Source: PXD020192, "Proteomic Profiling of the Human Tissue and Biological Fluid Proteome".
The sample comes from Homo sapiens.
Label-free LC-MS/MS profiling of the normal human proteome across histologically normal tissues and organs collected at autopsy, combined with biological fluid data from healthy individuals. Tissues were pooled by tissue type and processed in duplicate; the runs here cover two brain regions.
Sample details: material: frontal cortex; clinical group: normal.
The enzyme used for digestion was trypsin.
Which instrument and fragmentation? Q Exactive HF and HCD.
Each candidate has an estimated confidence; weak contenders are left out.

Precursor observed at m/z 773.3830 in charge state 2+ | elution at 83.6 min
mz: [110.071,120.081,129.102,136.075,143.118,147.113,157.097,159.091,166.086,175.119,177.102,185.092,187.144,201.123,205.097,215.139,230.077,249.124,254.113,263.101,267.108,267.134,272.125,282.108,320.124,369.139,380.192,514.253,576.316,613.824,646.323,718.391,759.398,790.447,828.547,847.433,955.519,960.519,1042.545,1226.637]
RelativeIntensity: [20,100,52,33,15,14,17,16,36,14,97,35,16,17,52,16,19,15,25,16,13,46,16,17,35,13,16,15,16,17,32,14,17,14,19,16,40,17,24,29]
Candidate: GFDPSSPVLHELTF
Match confidence: 99%
Formula: C72H104N16O22
Calculated mass: 1544.7511 Da
Error: +0.2 ppm
Share of listed intensity explained: 71%
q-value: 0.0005
Source protein: Syntaxin-binding protein 1 (STXBP1, P61764)
Residues: 236-249
Organism: Homo sapiens
Precursor neutral mass: 1544.751 Da
Termini: one end was not made by the enzyme
Fragment assignments: 120.081 (Imm-F); 177.102 (a(2)); 205.097 (b(2)); 267.134 (y(2)); 955.519 (y(8)); 166.086 (y(1)); 320.124 (b(3)); 185.092 (internal PS); 646.323 (y(5)); 1226.637 (y(11)); 254.113 (internal PSS-H2O); 1042.545 (y(9)); 110.071 (Imm-H); 613.824 (y(11)^2); 759.398 (y(6)); 157.097 (internal PS-CO); 263.101 (internal FD); 272.125 (internal PSS); 380.192 (internal LHE); 187.144 (internal LT-CO); 576.316 (internal PVLHE); 215.139 (internal LT); 249.124 (y(2)-H2O); 267.108 (internal HE)